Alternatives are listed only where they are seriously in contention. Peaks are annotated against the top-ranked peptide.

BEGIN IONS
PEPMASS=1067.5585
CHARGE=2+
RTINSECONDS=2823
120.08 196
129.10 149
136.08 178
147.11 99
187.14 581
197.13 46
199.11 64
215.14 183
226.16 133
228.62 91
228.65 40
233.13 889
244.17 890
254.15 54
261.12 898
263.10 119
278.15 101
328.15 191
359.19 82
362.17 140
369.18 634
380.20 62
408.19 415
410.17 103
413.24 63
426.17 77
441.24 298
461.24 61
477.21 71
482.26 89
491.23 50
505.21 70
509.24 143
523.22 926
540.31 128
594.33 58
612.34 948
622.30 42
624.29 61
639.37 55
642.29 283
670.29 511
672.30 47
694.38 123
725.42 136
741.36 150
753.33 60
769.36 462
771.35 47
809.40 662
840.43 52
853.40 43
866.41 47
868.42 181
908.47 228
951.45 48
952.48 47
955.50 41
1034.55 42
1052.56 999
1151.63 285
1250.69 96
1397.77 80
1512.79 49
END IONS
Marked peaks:
147.11 → y1
244.17 → y2
359.19 → y3
612.34 → y6
725.42 → y7
955.50 → y9
1052.56 → y10
1151.63 → y11
1250.69 → y12
1397.77 → y13
1512.79 → y14
215.14 → b2
129.10 → y1-H2O
226.16 → y2-H2O
441.24 → y4-NH3
594.33 → y6-H2O
1034.55 → y10-H2O
197.13 → b2-H2O
866.41 → b7-H2O
187.14 → a2
254.15 → int(PGV)
328.15 → int(PTE)
362.17 → int(DFV)
369.18 → int(PGVD)
408.19 → int(PYF)
410.17 → int(FDF)
426.17 → int(YFD)
461.24 → int(DFVV)
509.24 → int(FDFV)
523.22 → int(PYFD)
670.29 → int(PYFDF)
769.36 → int(PYFDFV)
120.08 → immonium F
136.08 → immonium Y
Peptide: TIPYFDFVVPTELPGVDPK
How sure: confident
Formula: C103H152N20O29; Monoisotopic mass: 2133.1034 Da; Error: -0.5 ppm; Bonds covered: 12 of 18

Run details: Proteolysis was carried out with trypsin. Spectra from Q Exactive HF, fragmentation method HCD.